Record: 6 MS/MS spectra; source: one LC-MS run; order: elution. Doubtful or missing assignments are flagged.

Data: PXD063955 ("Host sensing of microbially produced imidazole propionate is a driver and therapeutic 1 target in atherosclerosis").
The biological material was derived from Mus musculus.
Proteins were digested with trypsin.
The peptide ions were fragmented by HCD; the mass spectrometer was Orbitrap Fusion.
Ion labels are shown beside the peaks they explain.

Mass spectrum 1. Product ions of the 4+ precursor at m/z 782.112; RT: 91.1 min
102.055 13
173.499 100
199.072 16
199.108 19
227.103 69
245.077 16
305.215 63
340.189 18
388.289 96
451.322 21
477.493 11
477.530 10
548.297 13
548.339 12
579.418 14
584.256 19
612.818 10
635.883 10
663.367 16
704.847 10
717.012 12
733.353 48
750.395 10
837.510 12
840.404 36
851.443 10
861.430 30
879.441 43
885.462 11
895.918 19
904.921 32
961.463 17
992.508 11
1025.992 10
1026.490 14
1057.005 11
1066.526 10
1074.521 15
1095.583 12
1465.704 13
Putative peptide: none found

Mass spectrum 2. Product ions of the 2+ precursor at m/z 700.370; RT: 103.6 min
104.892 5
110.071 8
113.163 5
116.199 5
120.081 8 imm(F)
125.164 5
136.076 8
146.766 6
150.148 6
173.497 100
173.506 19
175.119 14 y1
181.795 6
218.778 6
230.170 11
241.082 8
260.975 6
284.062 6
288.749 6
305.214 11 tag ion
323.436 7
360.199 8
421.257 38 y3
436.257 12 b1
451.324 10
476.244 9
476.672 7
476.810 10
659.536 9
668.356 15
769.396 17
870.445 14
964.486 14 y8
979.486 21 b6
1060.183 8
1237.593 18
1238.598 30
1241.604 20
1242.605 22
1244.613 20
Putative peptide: (+304.21)-MVQNSDFVR
Probability correct: 30%

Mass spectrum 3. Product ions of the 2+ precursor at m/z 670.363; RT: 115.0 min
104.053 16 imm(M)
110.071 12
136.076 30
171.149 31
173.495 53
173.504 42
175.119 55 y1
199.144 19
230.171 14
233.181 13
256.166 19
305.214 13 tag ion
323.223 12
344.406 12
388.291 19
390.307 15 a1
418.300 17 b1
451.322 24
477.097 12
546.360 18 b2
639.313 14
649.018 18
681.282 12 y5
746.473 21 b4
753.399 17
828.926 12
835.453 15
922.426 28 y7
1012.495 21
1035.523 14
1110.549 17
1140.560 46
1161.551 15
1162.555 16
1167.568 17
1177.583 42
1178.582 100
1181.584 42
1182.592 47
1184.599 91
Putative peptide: (+304.21)-LQISMC(+57.02)QR
Probability correct: 75%

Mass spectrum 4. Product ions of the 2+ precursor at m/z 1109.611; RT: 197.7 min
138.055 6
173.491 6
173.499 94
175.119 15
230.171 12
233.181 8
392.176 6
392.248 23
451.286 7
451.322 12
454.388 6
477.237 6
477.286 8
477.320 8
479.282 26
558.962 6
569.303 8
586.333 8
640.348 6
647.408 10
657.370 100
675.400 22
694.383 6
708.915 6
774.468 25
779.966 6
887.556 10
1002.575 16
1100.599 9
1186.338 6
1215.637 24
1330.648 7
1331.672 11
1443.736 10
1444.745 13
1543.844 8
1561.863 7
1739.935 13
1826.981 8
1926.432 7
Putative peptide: unknown

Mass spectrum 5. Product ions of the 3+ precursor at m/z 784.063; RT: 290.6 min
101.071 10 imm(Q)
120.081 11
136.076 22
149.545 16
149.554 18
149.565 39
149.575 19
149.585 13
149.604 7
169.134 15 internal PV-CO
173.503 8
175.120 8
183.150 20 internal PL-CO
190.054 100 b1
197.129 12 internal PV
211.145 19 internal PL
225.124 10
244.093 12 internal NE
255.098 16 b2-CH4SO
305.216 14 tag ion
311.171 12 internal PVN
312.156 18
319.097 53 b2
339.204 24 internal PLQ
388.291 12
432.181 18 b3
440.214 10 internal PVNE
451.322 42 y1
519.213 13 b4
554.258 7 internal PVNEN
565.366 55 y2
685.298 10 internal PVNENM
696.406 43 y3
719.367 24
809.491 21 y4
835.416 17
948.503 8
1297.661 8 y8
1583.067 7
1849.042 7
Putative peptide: (+42.01)-M(+15.99)ELSPLQPVNENMLMNK(+304.21)
Probability correct: 99%
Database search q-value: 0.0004
Taxon: Mus musculus

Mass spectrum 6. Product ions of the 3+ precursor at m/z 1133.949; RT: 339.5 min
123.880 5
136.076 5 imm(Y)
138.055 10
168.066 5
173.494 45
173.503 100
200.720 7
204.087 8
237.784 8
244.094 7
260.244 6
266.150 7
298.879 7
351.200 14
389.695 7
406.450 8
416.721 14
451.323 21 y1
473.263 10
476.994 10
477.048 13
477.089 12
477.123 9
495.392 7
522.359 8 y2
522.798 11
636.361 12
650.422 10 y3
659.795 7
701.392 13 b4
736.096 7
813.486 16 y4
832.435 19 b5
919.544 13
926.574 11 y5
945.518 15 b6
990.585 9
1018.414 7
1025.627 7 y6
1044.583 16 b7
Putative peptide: (+304.21)-NPNAMLVNLEEGLAPTYQDVLYQAK(+304.21)
Probability correct: 90%
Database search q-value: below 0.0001